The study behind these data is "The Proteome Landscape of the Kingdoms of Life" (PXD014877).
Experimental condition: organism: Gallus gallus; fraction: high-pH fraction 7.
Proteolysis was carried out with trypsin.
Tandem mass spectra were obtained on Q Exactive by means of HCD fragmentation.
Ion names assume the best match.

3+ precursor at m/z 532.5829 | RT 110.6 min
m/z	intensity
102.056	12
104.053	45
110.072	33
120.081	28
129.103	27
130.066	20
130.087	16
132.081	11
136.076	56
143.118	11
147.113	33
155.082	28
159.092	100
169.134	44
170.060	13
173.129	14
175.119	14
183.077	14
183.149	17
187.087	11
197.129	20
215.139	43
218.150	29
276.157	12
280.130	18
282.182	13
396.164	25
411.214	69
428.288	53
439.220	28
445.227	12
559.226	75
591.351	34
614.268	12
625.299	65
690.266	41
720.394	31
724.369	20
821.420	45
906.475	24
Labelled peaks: {"147.113": "y1", "218.150": "y2", "428.288": "y4", "591.351": "y5", "720.394": "y6", "906.475": "y7", "396.164": "b5", "559.226": "b6", "690.266": "b7", "129.103": "y1-H2O", "130.087": "y1-NH3", "445.227": "y7-NH3++", "282.182": "internal PIA", "102.056": "immonium E", "104.053": "immonium M", "110.072": "immonium H", "136.076": "immonium Y", "159.092": "immonium W"}
Best candidate: HGGSGYMWEYPIAK
Conf.: 99%
Molecular formula: C74H102N18O20S
Monoisotopic mass: 1594.7238 Da
Mass error: +1.9 ppm
Bond coverage: 8 of 13
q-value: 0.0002
Observed mass: 1594.727 Da